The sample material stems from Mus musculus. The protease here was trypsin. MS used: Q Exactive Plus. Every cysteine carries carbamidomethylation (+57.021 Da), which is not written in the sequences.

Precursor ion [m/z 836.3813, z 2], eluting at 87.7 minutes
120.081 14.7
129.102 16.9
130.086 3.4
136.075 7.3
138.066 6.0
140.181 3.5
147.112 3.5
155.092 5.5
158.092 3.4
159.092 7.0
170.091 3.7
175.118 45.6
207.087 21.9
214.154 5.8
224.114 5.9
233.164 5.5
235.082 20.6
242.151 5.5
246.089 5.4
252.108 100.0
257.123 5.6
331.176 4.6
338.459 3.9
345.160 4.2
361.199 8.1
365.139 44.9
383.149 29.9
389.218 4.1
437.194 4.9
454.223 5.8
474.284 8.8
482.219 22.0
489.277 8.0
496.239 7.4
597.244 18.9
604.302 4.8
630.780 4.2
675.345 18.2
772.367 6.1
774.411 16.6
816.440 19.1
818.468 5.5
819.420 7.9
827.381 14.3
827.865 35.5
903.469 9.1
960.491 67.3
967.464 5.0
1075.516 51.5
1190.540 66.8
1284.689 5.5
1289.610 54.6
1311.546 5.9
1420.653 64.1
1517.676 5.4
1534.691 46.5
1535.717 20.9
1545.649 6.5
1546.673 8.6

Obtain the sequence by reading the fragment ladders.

The precursor, m/z 836.3813 with charge state 2+, has neutral mass 1670.748 Da.

y series (read from the C-terminus; start 19.018, water plus a proton):
y1 175.118: +156.100 = R
y2 361.199: +186.081 = W
y3 474.284: +113.085 = L/I
y? 816.440: +342.156 = a gap (residues unknown)
y? 903.469: +87.029 = S
y? 960.491: +57.022 = G
y? 1075.516: +115.025 = D
y? 1190.540: +115.024 = D
y? 1289.610: +99.070 = V
y? 1420.653: +131.043 = M
y? 1534.691: +114.038 = N
End of the y ladder to MH+: 137.06 = H

Stepping through the b ions from the N-terminus, beginning from a proton (1.007):
b2 252.108: +251.101 = a gap, perhaps H + N
b3 383.149: +131.041 = M
b4 482.219: +99.070 = V
b5 597.244: +115.025 = D

Putting the steps together: HNMVDDGS<342.156>LWR. This is not a full sequence. Leu and Ile weigh the same, so both are written L.

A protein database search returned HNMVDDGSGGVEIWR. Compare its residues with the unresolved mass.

The gap of 342.156 is GGVE, calculated 342.154.
Peptide mass: 1670.747 Da (calculated).

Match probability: 99%
Fragment annotation: 175.118 = y1 | 361.199 = y2 | 474.284 = y3 | 816.440 = y7 | 903.469 = y8 | 960.491 = y9 | 1075.516 = y10 | 1190.540 = y11 | 1289.610 = y12 | 1420.653 = y13 | 1534.691 = y14 | 252.108 = b2 | 383.149 = b3 | 482.219 = b4 | 597.244 = b5 | 158.092 = y1-17 | 1517.676 = y14-17 | 235.082 = b2-17 | 365.139 = b3-18 | 224.114 = a2 | 454.223 = a4 | 827.381 = parent-18(2+) | 827.865 = parent-17(2+) | 246.089 = NM internal | 345.160 = NMV internal | 159.092 = imm. W